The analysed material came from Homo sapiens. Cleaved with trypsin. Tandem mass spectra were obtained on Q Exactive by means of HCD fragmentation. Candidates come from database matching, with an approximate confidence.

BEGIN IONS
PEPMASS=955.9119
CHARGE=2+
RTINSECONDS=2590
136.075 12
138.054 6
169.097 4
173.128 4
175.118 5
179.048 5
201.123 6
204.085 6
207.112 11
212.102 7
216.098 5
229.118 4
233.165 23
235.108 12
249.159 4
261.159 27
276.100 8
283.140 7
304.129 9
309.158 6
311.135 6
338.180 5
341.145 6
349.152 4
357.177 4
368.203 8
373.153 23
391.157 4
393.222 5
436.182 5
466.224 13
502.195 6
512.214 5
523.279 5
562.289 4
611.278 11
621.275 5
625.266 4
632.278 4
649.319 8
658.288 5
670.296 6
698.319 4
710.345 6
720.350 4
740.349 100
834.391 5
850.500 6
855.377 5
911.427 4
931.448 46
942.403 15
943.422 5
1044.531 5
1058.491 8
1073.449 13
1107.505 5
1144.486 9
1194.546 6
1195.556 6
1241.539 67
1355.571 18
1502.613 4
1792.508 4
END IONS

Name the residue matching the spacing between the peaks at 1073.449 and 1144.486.
Peak-to-peak difference 71.037; matches alanine (A), residue mass 71.037.

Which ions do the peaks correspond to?
y1 (179.048); y2 (276.100); y3 (373.153); y6 (740.349); y7 (855.377); y8 (942.403); y9 (1073.449); y10 (1144.486); y11 (1241.539); y11^2+ (621.275); y12 (1355.571); b2 (235.108); b3-H2O (304.129); b4-H2O (391.157); a2 (207.112); int(PA) (169.097); int(NP) (212.102); int(NPA) (283.140); int(SFN) (349.152); int(PNR) (368.203); int(SSFN) (436.182); int(PAMSD) (502.195); Imm-Y (136.075)

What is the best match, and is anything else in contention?
AYSSFNPAMSDPNRPPC[Carbamidomethyl]
Posterior probability: 99%

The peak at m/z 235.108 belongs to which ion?
The signal at m/z 235.108 corresponds to b2, namely the first 2 residues (AY), charge 1+.